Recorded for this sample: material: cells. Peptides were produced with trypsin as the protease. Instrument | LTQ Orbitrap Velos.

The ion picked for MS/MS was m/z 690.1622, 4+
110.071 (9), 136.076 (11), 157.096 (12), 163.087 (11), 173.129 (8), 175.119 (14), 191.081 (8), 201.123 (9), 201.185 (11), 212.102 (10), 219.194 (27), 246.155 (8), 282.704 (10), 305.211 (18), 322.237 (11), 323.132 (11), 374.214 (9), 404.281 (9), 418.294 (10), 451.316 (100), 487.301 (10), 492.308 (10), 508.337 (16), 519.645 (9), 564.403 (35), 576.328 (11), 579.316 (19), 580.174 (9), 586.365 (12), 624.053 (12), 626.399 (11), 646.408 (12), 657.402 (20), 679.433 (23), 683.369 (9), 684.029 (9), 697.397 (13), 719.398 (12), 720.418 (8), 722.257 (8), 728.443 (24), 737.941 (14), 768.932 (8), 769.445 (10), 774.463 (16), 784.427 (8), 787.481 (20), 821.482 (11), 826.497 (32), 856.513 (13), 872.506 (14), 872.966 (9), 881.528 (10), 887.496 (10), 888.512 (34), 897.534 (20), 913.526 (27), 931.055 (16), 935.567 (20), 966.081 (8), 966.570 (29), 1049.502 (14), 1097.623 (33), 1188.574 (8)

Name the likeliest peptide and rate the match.
[+304.2054]-VLEAGNPGK[+304.2054]VSTVAFDIK[+304.2054]
Chance of being right: 99%

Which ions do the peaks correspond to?
173.129 is TV-CO internal, 201.123 is TV internal, 212.102 is NP internal, 282.704 is y2^2+, 305.211 is cleaved tag, 404.281 is b1, 451.316 is y1, 564.403 is y2, 624.053 is y12^3+, 646.408 is b3, 679.433 is y3, 737.941 is b9^2+, 774.463 is b5, 787.481 is b10^2+, 826.497 is y4, 872.506 is b12-H2O^2+, 881.528 is b12^2+, 888.512 is b6, 897.534 is y5, 931.055 is b13^2+, 935.567 is y12^2+, 966.570 is b14^2+, 1097.623 is b16^2+

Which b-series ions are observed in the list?
b1, b3, b5, b6, b9, b10, b12, b13, b14 and b16.

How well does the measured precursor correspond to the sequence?
That is an error of -0.3 ppm, since the calculated m/z is 690.1624.

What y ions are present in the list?
y1, y2, y3, y4, y5 and y12.